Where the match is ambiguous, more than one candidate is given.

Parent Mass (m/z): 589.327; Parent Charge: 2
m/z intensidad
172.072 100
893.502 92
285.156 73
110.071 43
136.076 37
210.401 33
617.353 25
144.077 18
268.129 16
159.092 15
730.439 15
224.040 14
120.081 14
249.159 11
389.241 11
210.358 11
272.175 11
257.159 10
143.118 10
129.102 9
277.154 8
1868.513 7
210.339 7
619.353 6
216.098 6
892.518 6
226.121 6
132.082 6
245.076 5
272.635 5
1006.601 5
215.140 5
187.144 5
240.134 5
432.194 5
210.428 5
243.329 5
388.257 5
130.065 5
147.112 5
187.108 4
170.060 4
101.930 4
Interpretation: NGIYIIDLQ(+0.98)K
Confidence: good, 85%
Could also be: anything else (speculative, 15%)
Mods: deamidation on Q9
Elemental formula: C54H88N12O17
Monoisotopic mass: 1176.6390 Da
Intensity explained: 63%
Backbone bonds with an ion: 6 of 9
Protein match: Small ribosomal subunit protein uS2 (rpsB, P21464)
Observed mass: 1176.639 Da
Stretches of unproven order: N1-G2, I6-D7, L8-Q9
Peaks accounted for:
mz,ion
129.102,y1-H2O+
136.076,imm. Y
144.077,a2+
147.112,y1+
172.072,b2+
249.159,internal IY-CO
257.159,a3+
268.129,b3-NH3+
277.154,internal IY
285.156,b3+
389.241,y3+
617.353,y5+
730.439,y6+
893.502,y7+
1006.601,y8+

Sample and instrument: The specimen is from Bacillus subtilis subsp. subtilis str. 168. The sample: strain: 168. The digestion used trypsin. Instrument for these spectra: Q Exactive.